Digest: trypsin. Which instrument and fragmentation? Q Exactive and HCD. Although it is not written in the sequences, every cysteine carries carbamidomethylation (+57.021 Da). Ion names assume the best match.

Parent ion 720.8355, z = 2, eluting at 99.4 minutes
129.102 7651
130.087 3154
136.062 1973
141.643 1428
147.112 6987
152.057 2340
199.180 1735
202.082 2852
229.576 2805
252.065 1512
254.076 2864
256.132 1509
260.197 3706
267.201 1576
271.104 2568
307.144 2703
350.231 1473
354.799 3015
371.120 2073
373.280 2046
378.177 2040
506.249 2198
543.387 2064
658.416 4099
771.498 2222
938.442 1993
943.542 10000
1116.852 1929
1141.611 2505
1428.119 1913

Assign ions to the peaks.
  147.112 y1 +K
  260.197 y2 +L
  373.280 y3 +I
  543.387 y5 +GL
  658.416 y6 +D
  771.498 y7 +L
  943.542 y9 +GD
  202.082 b2 +SN
  129.102 y1-H2O
  130.087 y1-NH3
  1141.611 y11-H3PO4
  271.104 b3-H3PO4

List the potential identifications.
SNS(+79.97)EGDLDGLILK
Estimated confidence: high
Could also be: none found

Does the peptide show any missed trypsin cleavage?
It has none.

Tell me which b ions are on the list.
b2.